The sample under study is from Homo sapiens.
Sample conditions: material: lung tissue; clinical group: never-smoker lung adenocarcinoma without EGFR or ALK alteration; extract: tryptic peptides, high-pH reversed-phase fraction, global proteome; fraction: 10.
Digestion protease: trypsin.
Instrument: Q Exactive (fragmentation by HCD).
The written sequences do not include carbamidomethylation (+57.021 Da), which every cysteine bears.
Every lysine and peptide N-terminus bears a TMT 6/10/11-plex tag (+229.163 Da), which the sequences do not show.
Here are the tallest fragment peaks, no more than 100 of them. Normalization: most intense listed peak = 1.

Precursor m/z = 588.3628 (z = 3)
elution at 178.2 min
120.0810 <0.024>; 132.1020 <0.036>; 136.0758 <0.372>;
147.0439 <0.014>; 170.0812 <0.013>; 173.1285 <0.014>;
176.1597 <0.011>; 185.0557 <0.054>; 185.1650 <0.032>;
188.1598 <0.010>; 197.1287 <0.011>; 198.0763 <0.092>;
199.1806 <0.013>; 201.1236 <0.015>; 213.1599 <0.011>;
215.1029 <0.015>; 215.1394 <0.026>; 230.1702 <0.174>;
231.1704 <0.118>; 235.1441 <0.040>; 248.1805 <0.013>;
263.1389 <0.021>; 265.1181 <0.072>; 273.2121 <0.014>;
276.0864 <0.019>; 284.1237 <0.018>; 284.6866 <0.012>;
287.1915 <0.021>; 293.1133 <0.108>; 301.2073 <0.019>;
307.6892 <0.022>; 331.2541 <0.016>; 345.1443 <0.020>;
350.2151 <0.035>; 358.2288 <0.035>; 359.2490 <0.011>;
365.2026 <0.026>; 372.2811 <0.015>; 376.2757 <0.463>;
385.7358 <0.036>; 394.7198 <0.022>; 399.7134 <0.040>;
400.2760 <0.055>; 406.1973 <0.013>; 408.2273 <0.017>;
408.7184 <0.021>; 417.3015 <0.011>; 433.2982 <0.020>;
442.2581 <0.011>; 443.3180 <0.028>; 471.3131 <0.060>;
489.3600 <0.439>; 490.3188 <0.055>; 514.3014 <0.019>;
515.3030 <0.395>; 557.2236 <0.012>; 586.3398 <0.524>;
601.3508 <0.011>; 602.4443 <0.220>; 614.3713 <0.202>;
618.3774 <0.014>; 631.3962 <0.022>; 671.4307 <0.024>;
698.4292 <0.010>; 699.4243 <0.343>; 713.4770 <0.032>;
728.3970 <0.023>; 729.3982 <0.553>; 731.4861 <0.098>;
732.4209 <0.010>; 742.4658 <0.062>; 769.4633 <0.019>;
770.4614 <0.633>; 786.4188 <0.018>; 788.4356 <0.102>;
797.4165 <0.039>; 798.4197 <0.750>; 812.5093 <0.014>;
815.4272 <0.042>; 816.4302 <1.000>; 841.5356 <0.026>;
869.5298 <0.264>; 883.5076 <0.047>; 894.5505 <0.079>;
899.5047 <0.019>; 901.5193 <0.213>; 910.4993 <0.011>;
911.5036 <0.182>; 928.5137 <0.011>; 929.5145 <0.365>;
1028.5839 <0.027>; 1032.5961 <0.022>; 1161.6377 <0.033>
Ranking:
1. AGIDLAVYELLK [0.99]
Chemical formula: C77[13C]8H141N15[15N]2O22
Theoretical neutral mass: 1762.0646 Da
Explained intensity: 43%
Bond coverage: 11 of 11
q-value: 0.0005
Order not fixed by the main ion series: none
Fragment annotation: 136.0758 (Imm-Y), 230.1702 (intact tag), 273.2121 (a1), 301.2073 (b1), 358.2288 (b2), 359.2490 (y1-NH3), 376.2757 (y1), 406.1973 (internal-YEL), 443.3180 (a3), 471.3131 (b3), 489.3600 (y2), 586.3398 (b4), 602.4443 (y3), 671.4307 (a5), 699.4243 (b5), 713.4770 (y4-H2O), 731.4861 (y4), 742.4658 (a6), 770.4614 (b6), 841.5356 (a7), 869.5298 (b7), 894.5505 (y5), 1032.5961 (b8), 1161.6377 (b9)